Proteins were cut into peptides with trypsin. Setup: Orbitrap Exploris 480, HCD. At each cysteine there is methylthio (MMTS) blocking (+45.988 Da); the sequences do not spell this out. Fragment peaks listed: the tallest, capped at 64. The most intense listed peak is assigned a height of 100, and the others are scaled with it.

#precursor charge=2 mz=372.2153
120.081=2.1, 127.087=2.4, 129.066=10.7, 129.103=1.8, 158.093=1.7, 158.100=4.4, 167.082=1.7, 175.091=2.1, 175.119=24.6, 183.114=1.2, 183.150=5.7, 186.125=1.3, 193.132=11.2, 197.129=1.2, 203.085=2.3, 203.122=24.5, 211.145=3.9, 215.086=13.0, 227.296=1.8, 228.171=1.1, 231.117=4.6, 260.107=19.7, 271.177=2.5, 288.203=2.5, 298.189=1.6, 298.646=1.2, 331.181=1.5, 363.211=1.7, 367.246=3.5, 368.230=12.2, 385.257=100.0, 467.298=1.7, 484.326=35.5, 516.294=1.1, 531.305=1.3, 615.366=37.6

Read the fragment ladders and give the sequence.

Precursor neutral mass is 742.416 Da (m/z 372.2153, charge state 2+).

With water plus a proton (19.018) as the starting point, the y ladder from the C-terminus reads:
y1 175.119: +156.101 = R
y2 288.203: +113.084 = L/I
y3 385.257: +97.054 = P
y4 484.326: +99.069 = V
y5 615.366: +131.040 = M
Between the last y ion and the whole peptide (MH+): 128.06 = a mass that would fit Q, or A + G

From a start of one proton (1.007), the b ions read from the N-terminal end:
b ion 129.066: +128.059 = a mass that would fit Q, or A + G
b ion 260.107: +131.041 = M

Sequence with mass gaps: <gap 128.059>MVPLR. I and L are not distinguished.

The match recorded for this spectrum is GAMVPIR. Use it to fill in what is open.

The gap of 128.059 is GA, calculated 128.059.
Total: 742.416 Da calculated, 742.416 Da from the precursor.

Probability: 0.99
Assigned peaks: 175.119 (y1) | 288.203 (y2) | 385.257 (y3) | 484.326 (y4) | 615.366 (y5) | 129.066 (b2) | 260.107 (b3) | 158.093 (y1-NH3) | 271.177 (y2-NH3) | 367.246 (y3-H2O) | 368.230 (y3-NH3) | 467.298 (y4-NH3) | 363.211 (p-H2O++) | 175.091 (internal AM-CO) | 183.150 (internal PI-CO) | 197.129 (internal VP) | 203.085 (internal AM) | 203.122 (internal MV-CO) | 211.145 (internal PI) | 231.117 (internal MV)